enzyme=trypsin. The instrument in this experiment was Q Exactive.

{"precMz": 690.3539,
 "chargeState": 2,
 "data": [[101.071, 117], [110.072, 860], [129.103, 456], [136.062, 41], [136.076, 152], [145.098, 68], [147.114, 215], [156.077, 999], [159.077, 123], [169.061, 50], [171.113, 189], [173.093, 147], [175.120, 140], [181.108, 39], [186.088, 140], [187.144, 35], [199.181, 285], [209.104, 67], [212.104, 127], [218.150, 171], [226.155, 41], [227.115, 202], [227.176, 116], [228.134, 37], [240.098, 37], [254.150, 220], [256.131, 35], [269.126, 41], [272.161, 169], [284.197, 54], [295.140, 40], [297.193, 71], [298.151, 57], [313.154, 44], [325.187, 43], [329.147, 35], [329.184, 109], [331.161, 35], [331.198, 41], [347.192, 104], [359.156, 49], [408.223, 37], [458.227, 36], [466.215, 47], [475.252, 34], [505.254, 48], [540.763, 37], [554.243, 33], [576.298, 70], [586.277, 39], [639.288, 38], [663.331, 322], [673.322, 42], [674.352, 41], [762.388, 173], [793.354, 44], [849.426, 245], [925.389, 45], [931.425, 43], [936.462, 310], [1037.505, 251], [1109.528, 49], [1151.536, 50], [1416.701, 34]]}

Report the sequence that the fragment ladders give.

With a charge of 2+, the precursor at m/z 690.3539 amounts to 1378.693 Da as a neutral molecule.

y series, reading in from the C-terminus, initial value water plus a proton (19.018):
y1 147.114: +128.096 = K
y2 218.150: +71.036 = A
y3 347.192: +129.042 = E
y4 475.252: +128.060 = Q
y5 576.298: +101.046 = T
y6 663.331: +87.033 = S
y7 762.388: +99.057 = V
y8 849.426: +87.038 = S
y9 936.462: +87.036 = S
y10 1037.505: +101.043 = T
From the last y ion up to MH+: 342.20 = a gap, perhaps R + W

b ions in order from the N-terminus, measured from a proton (1.007):
b2 171.113: +170.106 = a gap, perhaps A + V, or G + L/I
b3 272.161: +101.048 = T

Between the cleavages of b 272.161 and y 1037.505, by the precursor mass: 71.04 = A

Putting the steps together: [170.106 Da]TATSSVSTQEAK. This is not a full sequence.

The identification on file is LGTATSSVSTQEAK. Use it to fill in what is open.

170.106: LG, 170.106 by calculation
The peptide's calculated mass is 1378.694 Da.

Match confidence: high
Peaks accounted for: 147.114 = y(1)+; 218.150 = y(2)+; 347.192 = y(3)+; 475.252 = y(4)+; 576.298 = y(5)+; 663.331 = y(6)+; 762.388 = y(7)+; 849.426 = y(8)+; 936.462 = y(9)+; 1037.505 = y(10)+; 171.113 = b(2)+; 272.161 = b(3)+; 129.103 = y(1)-H2O+; 329.184 = y(3)-H2O+; 458.227 = y(4)-NH3+; 254.150 = b(3)-H2O+; 325.187 = b(4)-H2O+; 329.147 = internal QEA; 331.161 = internal GTAT; 359.156 = internal TQE; 101.071 = Q immonium